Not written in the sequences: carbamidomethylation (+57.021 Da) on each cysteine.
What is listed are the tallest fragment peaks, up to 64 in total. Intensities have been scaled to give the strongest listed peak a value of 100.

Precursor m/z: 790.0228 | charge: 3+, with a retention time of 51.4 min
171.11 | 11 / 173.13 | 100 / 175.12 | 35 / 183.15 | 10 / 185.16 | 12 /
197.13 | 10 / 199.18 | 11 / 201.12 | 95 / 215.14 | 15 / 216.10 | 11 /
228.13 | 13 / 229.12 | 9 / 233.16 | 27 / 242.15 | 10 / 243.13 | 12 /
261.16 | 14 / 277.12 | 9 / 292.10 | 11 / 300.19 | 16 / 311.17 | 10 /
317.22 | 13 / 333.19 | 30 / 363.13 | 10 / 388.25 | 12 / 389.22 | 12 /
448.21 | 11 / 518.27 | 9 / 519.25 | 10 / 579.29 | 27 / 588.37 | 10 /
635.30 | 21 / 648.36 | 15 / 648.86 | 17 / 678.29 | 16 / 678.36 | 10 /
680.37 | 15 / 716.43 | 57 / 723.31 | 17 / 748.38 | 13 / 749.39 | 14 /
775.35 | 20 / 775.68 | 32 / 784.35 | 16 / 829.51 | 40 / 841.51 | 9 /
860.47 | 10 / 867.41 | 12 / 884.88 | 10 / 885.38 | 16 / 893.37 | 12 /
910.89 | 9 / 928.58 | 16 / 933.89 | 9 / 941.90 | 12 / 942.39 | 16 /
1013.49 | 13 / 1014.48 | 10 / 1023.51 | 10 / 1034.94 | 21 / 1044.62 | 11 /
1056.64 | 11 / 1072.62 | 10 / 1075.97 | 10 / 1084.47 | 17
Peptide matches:
1. TVVWNGPMGVFEFSNFANGTR, carrying a calcium ion in place of two protons (+37.947 Da) at an undetermined site	tentative, 40%
Observed mass: 2367.047 Da
Annotated peaks:
171.11 | 11 (?) / 173.13 | 100 (a2) / 175.12 | 35 (y1) / 183.15 | 10 (?) / 185.16 | 12 (?) /
197.13 | 10 (?) / 199.18 | 11 (?) / 201.12 | 95 (b2) / 215.14 | 15 (?) / 216.10 | 11 (?) /
228.13 | 13 (?) / 229.12 | 9 (?) / 233.16 | 27 (?) / 242.15 | 10 (?) / 243.13 | 12 (?) /
261.16 | 14 (?) / 277.12 | 9 (?) / 292.10 | 11 (?) / 300.19 | 16 (b3) / 311.17 | 10 (?) /
317.22 | 13 (?) / 333.19 | 30 (y3) / 363.13 | 10 (?) / 388.25 | 12 (?) / 389.22 | 12 (?) /
448.21 | 11 (?) / 518.27 | 9 (y5) / 519.25 | 10 (?) / 579.29 | 27 (?) / 588.37 | 10 (?) /
635.30 | 21 (?) / 648.36 | 15 (?) / 648.86 | 17 (?) / 678.29 | 16 (?) / 678.36 | 10 (?) /
680.37 | 15 (?) / 716.43 | 57 (?) / 723.31 | 17 (y19+++) / 748.38 | 13 (?) / 749.39 | 14 (?) /
775.35 | 20 (?) / 775.68 | 32 (?) / 784.35 | 16 (p-NH3+++) / 829.51 | 40 (?) / 841.51 | 9 (?) /
860.47 | 10 (?) / 867.41 | 12 (?) / 884.88 | 10 (y16++) / 885.38 | 16 (y16++ isotope) / 893.37 | 12 (?) /
910.89 | 9 (?) / 928.58 | 16 (?) / 933.89 | 9 (?) / 941.90 | 12 (y17++) / 942.39 | 16 (y17++ isotope) /
1013.49 | 13 (?) / 1014.48 | 10 (?) / 1023.51 | 10 (b10-H2O) / 1034.94 | 21 (y18++) / 1044.62 | 11 (?) /
1056.64 | 11 (?) / 1072.62 | 10 (?) / 1075.97 | 10 (y19-NH3++) / 1084.47 | 17 (y19++)

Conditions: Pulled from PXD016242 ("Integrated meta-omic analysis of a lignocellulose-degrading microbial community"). Sample conditions: organism: SEM1b microbial consortium (Ruminiclostridium thermocellum, Coprothermobacter proteolyticus, Methanothermobacter thermautotrophicus and others); material: cells from culture; medium: spruce cellulose medium; time: 18 h. For digestion, trypsin was used. Measured on Q Exactive (HCD).